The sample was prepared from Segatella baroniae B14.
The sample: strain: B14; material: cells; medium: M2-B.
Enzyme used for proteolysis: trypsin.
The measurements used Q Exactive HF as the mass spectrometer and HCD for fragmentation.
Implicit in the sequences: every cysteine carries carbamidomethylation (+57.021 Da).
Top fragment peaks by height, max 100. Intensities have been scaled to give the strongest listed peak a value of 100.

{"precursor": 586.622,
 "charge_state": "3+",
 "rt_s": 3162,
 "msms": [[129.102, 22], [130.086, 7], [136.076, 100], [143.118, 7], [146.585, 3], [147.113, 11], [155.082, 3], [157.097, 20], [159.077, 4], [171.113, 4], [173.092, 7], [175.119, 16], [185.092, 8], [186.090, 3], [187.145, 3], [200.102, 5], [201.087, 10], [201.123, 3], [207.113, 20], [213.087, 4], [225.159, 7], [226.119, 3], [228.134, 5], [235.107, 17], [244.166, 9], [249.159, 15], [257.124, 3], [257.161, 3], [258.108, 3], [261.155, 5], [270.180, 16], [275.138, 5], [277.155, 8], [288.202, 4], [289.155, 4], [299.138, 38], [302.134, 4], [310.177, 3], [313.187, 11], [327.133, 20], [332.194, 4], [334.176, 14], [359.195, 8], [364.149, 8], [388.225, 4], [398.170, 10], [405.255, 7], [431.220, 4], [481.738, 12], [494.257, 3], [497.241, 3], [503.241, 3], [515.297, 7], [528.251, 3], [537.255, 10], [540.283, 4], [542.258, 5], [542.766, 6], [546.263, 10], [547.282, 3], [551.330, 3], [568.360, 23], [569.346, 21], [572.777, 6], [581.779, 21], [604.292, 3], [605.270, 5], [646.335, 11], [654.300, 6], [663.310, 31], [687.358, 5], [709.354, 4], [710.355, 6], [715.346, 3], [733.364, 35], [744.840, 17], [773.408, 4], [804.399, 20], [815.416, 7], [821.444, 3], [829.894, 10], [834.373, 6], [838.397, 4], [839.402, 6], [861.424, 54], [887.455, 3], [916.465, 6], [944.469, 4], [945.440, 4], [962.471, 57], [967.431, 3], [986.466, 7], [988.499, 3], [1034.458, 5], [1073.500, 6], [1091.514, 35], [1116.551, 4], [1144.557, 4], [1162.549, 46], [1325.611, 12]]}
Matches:
1. VGLYYAETGASMRPS(fo)K (confidence 85%)
2. another sequence or form (confidence 15%)
PTMs: formylation on S15; Chemical formula: C77H120N20O25S; Share of listed intensity explained: 74%; Bond coverage: 14 of 15; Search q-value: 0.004; Protein: 2-dehydro-3-deoxygluconokinase (PBR_1316, D8DWR0); Position in protein: 86-101; Protein's organism: Segatella baroniae; Observed mass: 1756.844 Da; Order taken from the database: P14-S15
Identified fragments:
mz,ion
129.102,a2
130.086,y1-NH3
136.076,immonium Y
143.118,internal-GL-CO
147.113,y1
157.097,b2
159.077,internal-TG
171.113,internal-GL
173.092,internal-AE-CO
185.092,internal-PS(fo)-CO
201.087,internal-AE
207.113,internal-YA-CO
213.087,internal-PS(fo)
235.107,internal-YA
249.159,internal-LY-CO
270.180,b3
277.155,internal-LY
299.138,internal-YY-CO
302.134,internal-AET
327.133,internal-YY
334.176,internal-GLY
359.195,y3
364.149,internal-YAE
398.170,internal-YYA
431.220,y8++
481.738,y9++
497.241,internal-GLYY
515.297,y4
537.255,y10-H2O++
546.263,y10++
572.777,y11-H2O++
581.779,y11++
646.335,y5
654.300,y12-H2O++
663.310,y12++
715.346,y6-H2O
733.364,y6
744.840,y13++
804.399,y7
829.894,y15++
861.424,y8
944.469,y9-H2O
945.440,y9-NH3
962.471,y9
1073.500,y10-H2O
1091.514,y10
1162.549,y11
1325.611,y12